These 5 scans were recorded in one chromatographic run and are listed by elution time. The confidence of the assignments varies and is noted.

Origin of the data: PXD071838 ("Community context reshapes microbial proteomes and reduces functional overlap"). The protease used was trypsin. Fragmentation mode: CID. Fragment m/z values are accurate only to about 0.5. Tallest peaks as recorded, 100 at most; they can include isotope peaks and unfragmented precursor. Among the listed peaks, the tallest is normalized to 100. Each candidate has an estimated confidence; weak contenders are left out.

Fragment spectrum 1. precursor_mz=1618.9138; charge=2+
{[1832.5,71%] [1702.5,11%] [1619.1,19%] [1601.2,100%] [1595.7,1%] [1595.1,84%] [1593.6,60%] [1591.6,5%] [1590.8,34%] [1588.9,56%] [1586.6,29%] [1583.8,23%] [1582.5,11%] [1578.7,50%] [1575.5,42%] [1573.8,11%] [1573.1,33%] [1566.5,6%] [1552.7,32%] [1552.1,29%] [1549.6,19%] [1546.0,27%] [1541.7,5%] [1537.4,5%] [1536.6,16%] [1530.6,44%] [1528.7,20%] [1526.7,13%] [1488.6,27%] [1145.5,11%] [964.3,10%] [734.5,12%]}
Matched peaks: no ion series assigned
Peptide call: unidentified

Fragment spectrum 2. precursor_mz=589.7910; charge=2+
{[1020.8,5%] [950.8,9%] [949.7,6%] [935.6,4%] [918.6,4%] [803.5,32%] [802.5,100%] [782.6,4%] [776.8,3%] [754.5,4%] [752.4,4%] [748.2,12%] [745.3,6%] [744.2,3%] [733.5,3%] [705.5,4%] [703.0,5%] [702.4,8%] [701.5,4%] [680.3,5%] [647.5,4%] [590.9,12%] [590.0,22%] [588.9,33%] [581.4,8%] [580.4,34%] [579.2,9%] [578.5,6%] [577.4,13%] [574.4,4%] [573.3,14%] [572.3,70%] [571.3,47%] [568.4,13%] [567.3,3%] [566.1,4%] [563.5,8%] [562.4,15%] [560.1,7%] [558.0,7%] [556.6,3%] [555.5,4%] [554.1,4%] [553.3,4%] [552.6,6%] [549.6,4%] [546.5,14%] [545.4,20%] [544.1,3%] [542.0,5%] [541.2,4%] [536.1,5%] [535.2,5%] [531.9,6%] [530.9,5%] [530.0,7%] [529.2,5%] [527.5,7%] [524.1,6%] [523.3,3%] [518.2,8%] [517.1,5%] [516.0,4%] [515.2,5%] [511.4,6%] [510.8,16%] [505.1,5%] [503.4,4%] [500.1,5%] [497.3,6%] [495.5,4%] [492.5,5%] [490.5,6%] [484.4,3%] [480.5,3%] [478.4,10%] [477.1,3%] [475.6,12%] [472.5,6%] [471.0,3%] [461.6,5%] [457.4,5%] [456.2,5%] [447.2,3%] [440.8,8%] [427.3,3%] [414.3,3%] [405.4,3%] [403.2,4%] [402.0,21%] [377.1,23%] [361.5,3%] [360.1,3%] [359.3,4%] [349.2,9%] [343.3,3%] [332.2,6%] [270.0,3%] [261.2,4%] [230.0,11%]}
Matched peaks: y7 802.5 | p-H2O++ 580.4 | y7 M+1 803.5 | y3 or b4 377.1 | y7++ 402.0 | y9++ 510.8 | y5 577.4 | y8++ 475.6 | y4 478.4 | a4 349.2 | y5 M+1 578.5 | y6 705.5 | b7 701.5
Peptide call: SAAFPQVTSDR (favoured, 80%)

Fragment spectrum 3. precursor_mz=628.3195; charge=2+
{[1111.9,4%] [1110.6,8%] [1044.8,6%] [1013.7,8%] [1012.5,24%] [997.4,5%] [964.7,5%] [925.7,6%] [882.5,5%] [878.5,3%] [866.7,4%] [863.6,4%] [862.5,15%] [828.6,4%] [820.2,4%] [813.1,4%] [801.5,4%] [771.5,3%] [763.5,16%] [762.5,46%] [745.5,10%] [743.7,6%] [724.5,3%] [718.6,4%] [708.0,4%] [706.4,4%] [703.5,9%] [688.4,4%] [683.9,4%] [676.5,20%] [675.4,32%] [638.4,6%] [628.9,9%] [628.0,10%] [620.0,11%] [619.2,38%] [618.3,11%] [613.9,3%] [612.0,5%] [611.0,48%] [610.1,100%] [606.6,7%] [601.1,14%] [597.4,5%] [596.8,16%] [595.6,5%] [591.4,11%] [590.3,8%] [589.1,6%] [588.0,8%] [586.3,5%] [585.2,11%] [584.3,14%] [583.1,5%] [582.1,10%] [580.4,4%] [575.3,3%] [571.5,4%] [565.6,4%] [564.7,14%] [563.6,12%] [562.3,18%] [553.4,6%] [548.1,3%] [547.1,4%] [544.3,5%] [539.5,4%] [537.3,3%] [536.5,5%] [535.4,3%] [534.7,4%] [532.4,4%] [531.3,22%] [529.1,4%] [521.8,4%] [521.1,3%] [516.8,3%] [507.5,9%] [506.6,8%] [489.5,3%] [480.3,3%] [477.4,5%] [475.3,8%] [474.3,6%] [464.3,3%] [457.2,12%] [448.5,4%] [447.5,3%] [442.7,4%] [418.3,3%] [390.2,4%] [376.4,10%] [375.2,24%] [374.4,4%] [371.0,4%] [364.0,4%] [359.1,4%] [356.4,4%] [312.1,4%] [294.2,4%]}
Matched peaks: no ion series assigned
Peptide call: none found

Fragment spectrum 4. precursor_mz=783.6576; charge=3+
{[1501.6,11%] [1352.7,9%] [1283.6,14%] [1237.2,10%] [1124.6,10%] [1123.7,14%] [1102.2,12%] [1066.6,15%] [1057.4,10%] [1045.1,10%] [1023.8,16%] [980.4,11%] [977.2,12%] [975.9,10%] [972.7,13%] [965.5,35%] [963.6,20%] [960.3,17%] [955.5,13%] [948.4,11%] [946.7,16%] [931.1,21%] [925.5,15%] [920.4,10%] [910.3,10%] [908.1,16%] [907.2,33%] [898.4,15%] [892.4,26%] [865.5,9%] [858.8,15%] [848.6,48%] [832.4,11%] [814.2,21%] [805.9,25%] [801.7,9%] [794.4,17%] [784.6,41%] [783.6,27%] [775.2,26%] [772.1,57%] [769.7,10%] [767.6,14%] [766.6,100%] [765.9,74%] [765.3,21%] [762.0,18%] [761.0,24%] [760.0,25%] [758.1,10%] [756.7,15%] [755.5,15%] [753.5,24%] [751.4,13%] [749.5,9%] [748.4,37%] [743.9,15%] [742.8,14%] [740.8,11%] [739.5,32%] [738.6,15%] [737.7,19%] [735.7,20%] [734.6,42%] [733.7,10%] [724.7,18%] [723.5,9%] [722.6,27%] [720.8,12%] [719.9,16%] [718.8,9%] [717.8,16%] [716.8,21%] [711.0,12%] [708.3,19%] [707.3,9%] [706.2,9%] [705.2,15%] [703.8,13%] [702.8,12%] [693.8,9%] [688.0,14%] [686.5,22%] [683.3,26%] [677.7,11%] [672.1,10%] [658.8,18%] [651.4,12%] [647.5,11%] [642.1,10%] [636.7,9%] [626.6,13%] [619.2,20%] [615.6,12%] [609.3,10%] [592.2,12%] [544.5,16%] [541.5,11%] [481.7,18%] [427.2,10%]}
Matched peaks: y8 848.6 | y7 734.6 | b19++ 965.5 | y18++ 907.2 | y7 M+1 735.7 | b8 794.4 | y10 or b21++ 1066.6 | b13 1283.6 | b15++ 751.4 | y19++ 972.7 | b22++ 1102.2 | b11++ 541.5 | b15 1501.6 | y6 647.5 | b9 865.5
Peptide call: ANGYMGEAASEDSSMNSNLDSAK (probable, 90%)
From protein: Uncharacterized protein (SAMN02745229_02552, A0A1M5ZPI5) | Species: Butyrivibrio fibrisolvens

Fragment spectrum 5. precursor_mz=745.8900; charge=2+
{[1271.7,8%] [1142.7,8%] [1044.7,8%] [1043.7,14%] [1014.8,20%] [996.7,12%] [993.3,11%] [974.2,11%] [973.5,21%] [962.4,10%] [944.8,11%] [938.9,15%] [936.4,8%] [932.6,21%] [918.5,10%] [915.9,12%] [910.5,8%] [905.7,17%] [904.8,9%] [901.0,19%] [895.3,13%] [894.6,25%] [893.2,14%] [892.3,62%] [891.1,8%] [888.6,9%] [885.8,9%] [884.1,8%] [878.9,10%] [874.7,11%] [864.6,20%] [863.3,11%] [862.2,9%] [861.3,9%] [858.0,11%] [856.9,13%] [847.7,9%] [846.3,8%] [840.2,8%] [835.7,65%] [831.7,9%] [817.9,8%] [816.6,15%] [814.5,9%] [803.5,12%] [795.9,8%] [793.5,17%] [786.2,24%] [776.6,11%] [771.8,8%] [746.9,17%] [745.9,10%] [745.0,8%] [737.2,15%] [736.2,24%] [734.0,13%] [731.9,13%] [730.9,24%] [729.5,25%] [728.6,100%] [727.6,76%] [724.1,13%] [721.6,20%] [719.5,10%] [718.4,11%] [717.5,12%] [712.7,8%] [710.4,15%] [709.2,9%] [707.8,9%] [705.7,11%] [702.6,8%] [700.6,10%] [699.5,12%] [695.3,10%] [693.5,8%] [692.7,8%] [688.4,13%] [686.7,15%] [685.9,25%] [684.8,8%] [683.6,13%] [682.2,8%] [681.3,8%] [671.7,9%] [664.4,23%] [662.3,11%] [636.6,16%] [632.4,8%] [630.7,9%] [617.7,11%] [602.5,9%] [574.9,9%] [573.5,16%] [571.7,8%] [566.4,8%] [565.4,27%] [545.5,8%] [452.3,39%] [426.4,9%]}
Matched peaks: no ion series assigned
Peptide call: unassigned